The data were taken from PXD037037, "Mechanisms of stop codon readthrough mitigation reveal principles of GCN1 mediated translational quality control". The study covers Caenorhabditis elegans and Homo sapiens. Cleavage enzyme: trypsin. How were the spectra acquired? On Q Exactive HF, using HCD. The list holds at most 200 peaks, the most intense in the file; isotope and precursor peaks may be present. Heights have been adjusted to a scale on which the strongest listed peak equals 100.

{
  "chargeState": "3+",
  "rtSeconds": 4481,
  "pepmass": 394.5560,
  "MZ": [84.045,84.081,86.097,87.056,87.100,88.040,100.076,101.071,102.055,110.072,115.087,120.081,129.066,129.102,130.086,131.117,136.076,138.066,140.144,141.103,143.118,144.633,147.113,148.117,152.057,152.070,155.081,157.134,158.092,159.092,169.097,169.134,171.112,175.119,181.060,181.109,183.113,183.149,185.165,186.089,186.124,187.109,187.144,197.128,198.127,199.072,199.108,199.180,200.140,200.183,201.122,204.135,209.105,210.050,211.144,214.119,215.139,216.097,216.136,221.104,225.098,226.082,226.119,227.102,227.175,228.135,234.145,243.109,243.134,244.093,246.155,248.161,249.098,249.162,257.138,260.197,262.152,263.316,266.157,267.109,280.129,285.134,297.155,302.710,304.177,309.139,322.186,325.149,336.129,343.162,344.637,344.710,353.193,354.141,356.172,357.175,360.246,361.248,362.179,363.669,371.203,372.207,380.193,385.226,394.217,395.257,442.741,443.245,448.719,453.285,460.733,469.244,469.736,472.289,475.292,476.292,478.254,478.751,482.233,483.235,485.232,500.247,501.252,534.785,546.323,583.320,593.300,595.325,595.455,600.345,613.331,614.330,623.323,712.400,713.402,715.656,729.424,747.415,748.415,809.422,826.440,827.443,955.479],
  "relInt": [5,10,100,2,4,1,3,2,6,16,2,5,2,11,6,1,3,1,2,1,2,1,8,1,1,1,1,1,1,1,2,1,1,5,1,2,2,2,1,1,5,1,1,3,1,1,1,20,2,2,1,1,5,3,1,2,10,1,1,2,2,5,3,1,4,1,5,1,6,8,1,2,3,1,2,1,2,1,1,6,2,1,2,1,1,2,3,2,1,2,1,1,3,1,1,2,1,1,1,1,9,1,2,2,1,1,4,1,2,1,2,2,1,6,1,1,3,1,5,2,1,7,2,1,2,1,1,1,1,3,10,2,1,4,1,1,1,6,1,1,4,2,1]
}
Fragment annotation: y1 147.113; y2 234.145; y3 371.203; y4 500.247; y5 613.331; y6 712.400; y7 826.440; y8 955.479; y9^2 534.785; b2 227.175; y1-H2O 129.102; y1-NH3 130.086; y2-H2O 216.136; y3-H2O 353.193; y4-H2O 482.233; y5-H2O 595.325; y7-NH3 809.422; y8-H2O^2 469.244; y8-NH3^2 469.736; a2 199.180; NV-CO internal 186.124; NV internal 214.119; LE-CO internal 215.139; EN-CO internal 216.097; HS internal 225.098; EN-H2O internal 226.082; LE internal 243.134; EN internal 244.093; EH-H2O internal 249.098; EH internal 267.109; ENV-H2O internal 325.149; EHS-H2O internal 336.129; ENV internal 343.162; EHS internal 354.141; LEN internal 357.175; LEH internal 380.193; imm(E-H2O) 84.045; imm(K-NH3) 84.081; imm(L/I) 86.097; imm(N) 87.056; imm(E) 102.055; imm(H) 110.072; imm(L/I)+i 87.100; y1+i 148.117; a2+i 200.183; y3+i 372.207; y4-H2O+i 483.235; y4+i 501.252; y5+i 614.330; y6+i 713.402; y7+i 827.443
What it could be: {"LLENVLEHSK": 0.99}
Chemical formula: C52H88N14O17 | Mass error: +0.8 ppm | Share of listed intensity explained: 67% | Backbone bonds with an ion: 9 of 9 | Source protein: Sun domain-containing protein 1 (sun-1, Q20924) | Precursor neutral mass: 1180.646 Da